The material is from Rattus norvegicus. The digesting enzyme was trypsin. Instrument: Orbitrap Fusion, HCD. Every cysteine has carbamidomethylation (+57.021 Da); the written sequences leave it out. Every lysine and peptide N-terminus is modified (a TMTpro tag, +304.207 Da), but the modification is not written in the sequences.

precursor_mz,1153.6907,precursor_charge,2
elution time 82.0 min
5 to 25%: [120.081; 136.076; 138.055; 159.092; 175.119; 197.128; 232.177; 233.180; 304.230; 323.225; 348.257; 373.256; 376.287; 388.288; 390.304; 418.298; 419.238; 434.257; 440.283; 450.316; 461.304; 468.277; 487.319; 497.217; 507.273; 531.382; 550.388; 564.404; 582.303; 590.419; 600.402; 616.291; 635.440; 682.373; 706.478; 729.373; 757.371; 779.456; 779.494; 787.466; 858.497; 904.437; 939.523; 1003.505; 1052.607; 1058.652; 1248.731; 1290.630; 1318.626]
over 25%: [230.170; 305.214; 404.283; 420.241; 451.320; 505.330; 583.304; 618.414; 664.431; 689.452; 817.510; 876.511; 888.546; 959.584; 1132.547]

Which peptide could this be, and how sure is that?
VTLAQAAVPVLCGSALK
Assignment confidence: confident, 99%

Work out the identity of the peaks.
451.320  y(1)
404.283  b(1)
305.214  cleaved tag
959.584  b(7)
689.452  b(4)
618.414  b(3)
817.510  b(5)
505.330  b(2)
888.546  b(6)
564.404  y(2)
1248.731  y(9)
376.287  a(1)
939.523  y(6)
779.494  y(5)
1058.652  b(8)
600.402  b(3)-H2O
487.319  b(2)-H2O
635.440  y(3)
590.419  a(3)
197.128  int VP
1052.607  y(7)

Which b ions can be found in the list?
b1, b2, b3, b4, b5, b6, b7 and b8.

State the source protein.
Ribosome-releasing factor 2, mitochondrial (Gfm2, Q5BJP6), residues 318 to 334.

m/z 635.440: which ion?
The peak at m/z 635.440 is assigned to y(3), which represents the last 3 residues (ALK), charge 1+.

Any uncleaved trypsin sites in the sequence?
Missed sites: 0.